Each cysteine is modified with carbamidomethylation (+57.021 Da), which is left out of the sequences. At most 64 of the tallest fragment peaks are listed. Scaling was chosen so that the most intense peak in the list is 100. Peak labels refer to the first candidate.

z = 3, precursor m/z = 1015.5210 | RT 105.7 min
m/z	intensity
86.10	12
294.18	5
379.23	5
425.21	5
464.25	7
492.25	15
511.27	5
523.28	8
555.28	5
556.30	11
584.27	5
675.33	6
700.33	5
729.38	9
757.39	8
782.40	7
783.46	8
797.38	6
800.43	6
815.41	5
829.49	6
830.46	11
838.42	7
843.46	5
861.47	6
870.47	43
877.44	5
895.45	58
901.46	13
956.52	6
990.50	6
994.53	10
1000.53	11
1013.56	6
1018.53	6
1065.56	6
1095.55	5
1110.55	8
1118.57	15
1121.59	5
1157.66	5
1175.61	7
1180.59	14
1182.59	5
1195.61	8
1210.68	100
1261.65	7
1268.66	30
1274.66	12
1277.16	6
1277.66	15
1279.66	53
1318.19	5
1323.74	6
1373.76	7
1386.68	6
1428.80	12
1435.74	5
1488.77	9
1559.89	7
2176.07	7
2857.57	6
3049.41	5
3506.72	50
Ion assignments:
mz,ion
294.18,y_2
523.28,y_4
838.42,y_7
895.45,y_8
994.53,y_9
1065.56,y_10
1180.59,y_11
1279.66,y_12
1435.74,y_14
782.40,y_16++
1277.16,y_27++
492.25,b_5
757.39,b_8
870.47,b_9
877.44,y_8-H2O
1261.65,y_12-H2O
1488.77,y_15-H2O
1268.66,y_27-NH3++
464.25,a_5
379.23,int(PPAL)
86.10,immonium L/I
1277.66,y_27++ iso1
Assignment: SGLYAPPALPSGLGAEGAGVVDAVGSEVTQFK
Conf.: strong, 90%
Close rivals: none
Modifications: none
Theoretical neutral mass: 3043.5502 Da
Error: -3.0 ppm
Explained intensity: 44%
Bond coverage: 13 of 31
Precursor neutral mass: 3043.541 Da
Order not fixed by the main ion series: S1-A5, P6-A8, P10-E16, G17-A18, G19-V20, S26-V28, T29-Q30, F31-K32

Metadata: The material is from Pseudomonas fluorescens. Sample details: material: cells; medium: BHI broth; time: 24 h growth; extract: whole-cell lysate, tryptic digest. Enzymatic digestion was performed using trypsin. Which instrument? TripleTOF 6600.